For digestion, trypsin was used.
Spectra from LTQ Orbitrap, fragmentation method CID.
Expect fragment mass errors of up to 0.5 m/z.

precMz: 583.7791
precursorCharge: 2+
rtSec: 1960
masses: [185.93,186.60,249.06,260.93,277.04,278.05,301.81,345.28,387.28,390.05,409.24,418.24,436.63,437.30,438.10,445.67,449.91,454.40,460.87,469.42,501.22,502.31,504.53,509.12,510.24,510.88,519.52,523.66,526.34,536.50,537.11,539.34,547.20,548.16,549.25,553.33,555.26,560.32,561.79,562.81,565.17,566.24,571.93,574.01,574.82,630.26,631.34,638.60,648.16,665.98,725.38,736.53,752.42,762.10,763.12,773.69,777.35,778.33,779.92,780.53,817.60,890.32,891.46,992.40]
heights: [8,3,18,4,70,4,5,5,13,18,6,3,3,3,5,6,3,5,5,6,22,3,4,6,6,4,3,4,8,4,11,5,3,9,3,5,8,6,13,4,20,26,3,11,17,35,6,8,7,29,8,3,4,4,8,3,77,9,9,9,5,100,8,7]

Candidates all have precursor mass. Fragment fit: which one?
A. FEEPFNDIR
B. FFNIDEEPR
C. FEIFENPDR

FEIFENPDR, choice C.

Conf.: confident
Fragment ions: y7 = 890.32, y6 = 777.35, b2 = 277.04, y5 = 630.26, y4 = 501.22, b3 = 390.05, a2 = 249.06, prec-H2O++ = 574.82, y3 = 387.28, b4 = 537.11, y6 isotope = 778.33, b6 = 780.53, b6-NH3 = 763.12, y7 isotope = 891.46, b5-H2O = 648.16, b8 = 992.40, y5 isotope = 631.34, y4 isotope = 502.31